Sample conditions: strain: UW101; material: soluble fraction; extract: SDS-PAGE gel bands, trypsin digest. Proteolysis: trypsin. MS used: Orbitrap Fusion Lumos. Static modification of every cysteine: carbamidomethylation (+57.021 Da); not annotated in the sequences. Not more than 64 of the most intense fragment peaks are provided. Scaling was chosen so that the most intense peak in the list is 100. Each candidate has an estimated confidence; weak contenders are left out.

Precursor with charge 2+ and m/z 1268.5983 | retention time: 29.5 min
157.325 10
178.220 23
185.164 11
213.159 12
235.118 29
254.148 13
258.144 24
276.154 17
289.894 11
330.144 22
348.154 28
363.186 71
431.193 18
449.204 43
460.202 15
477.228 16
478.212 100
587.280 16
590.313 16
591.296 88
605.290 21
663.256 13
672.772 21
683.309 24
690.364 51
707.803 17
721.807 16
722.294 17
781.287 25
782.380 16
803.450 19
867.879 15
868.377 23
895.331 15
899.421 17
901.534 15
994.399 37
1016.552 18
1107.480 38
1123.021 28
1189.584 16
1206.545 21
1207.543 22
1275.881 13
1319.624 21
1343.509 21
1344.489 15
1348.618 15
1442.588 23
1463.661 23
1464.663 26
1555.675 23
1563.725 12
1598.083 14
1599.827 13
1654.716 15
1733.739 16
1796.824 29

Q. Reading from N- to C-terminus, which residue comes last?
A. It is lysine (K).

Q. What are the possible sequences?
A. {"YKPSYTPHVDCGDNVIVIN(+0.98)SEK": 0.98}

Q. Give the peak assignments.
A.
258.14 → y2-H2O
276.15 → y2
330.14 → internal PSY-H2O
348.15 → internal PSY
363.19 → y3
449.20 → internal PSYT
460.20 → y4-H2O
478.21 → y4
591.30 → y5
683.31 → internal PSYTPH
690.36 → y6
803.45 → y7
1016.55 → y9
1123.02 → y20++
1463.66 → y13
1464.66 → y13 13C
1733.74 → b15